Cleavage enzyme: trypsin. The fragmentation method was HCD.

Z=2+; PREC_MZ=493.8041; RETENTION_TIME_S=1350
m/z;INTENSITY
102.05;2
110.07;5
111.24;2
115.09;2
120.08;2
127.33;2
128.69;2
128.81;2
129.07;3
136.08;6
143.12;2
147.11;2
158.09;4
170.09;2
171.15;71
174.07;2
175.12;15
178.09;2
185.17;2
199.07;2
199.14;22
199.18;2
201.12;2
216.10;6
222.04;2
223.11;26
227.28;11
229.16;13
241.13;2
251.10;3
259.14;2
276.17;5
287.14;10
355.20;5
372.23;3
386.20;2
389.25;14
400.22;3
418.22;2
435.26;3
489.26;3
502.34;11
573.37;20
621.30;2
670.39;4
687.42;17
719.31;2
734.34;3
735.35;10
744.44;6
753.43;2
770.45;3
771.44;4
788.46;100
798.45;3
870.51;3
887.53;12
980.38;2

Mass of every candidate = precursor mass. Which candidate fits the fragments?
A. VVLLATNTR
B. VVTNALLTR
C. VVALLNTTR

VVTNALLTR, labeled B. Ion matches (b and y): 5 for A, 9 for B and 5 for C.

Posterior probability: 99%
What each peak is: y(1) = 175.12; y(2) = 276.17; y(3) = 389.25; y(4) = 502.34; y(5) = 573.37; y(6) = 687.42; y(7) = 788.46; y(8) = 887.53; b(2) = 199.14; y(1)-NH3 = 158.09; y(2)-NH3 = 259.14; y(3)-NH3 = 372.23; y(6)-NH3 = 670.39; y(7)-H2O = 770.45; y(7)-NH3 = 771.44; y(8)-NH3 = 870.51; y(8)-H2O++ = 435.26; a(2) = 171.15; internal-VT = 201.12; internal-TN = 216.10; internal-TNA = 287.14; internal-VTNA = 386.20; internal-TNAL = 400.22